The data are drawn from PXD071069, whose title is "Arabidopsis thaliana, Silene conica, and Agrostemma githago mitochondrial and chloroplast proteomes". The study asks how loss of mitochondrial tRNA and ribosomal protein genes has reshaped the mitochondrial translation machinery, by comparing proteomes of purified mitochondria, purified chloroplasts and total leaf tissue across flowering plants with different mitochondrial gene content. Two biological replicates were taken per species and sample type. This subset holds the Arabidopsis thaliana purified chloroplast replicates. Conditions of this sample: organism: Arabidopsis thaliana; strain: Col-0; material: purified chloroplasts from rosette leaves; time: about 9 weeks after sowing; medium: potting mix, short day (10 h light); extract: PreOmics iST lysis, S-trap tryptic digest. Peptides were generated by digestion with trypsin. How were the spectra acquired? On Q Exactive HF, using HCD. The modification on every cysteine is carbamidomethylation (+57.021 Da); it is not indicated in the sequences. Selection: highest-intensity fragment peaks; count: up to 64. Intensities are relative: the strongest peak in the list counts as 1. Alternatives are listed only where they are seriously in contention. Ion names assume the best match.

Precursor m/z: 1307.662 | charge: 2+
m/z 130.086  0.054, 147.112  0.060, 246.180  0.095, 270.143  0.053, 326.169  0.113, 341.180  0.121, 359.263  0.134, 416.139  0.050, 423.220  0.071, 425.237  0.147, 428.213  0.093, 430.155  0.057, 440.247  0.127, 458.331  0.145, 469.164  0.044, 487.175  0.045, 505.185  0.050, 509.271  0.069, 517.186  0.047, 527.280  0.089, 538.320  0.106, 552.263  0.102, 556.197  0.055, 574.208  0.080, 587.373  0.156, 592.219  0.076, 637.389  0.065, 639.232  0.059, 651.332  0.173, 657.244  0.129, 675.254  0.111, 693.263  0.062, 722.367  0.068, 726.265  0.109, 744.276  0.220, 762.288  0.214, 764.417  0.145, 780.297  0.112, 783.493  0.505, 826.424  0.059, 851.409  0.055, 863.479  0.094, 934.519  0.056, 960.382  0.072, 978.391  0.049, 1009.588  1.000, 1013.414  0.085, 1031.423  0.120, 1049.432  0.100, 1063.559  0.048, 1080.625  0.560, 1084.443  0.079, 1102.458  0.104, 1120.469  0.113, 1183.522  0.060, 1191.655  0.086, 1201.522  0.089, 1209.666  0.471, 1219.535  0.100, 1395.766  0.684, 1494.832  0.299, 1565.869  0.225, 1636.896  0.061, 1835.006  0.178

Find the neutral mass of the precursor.
The m/z less the proton mass (1.00728), all multiplied by 2, is 2613.309 Da.

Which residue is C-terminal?
K (lysine).

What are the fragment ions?
y1-NH3 130.086, y1 147.112, y2 246.180, internal-PTA 270.143, internal-EPV 326.169, internal-PTAA 341.180, y3 359.263, internal-PEPV 423.220, internal-PVEV 425.237, b5-H2O 430.155, internal-PTAAV 440.247, y4 458.331, b6-H2O 487.175, b6 505.185, internal-PTAAVS 527.280, internal-PVEVI 538.320, internal-PEPVE 552.263, b7-H2O 574.208, y5 587.373, b7 592.219, internal-PVEVIV 637.389, internal-PEPVEV 651.332, b8-H2O 675.254, b8 693.263, b9-H2O 762.288, b9 780.297, y7 783.493, b11-H2O 960.382, b11 978.391, y9 1009.588, b12-H2O 1031.423, b12 1049.432, y10 1080.625, b13-H2O 1102.458, b13 1120.469, y11-H2O 1191.655, b14-H2O 1201.522, y11 1209.666, b14 1219.535, y13 1395.766, y14 1494.832, y15 1565.869, y16 1636.896, y18 1835.006

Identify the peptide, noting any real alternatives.
ASSDSGSTSPTAAVSVEAPEPVEVIVK - 99%

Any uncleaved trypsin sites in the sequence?
No.

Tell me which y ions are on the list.
y1, y2, y3, y4, y5, y7, y9, y10, y11, y13, y14, y15, y16 and y18.

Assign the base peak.
The peak at m/z 1009.588 is assigned to y9, which represents the last 9 residues (PEPVEVIVK), charge 1+.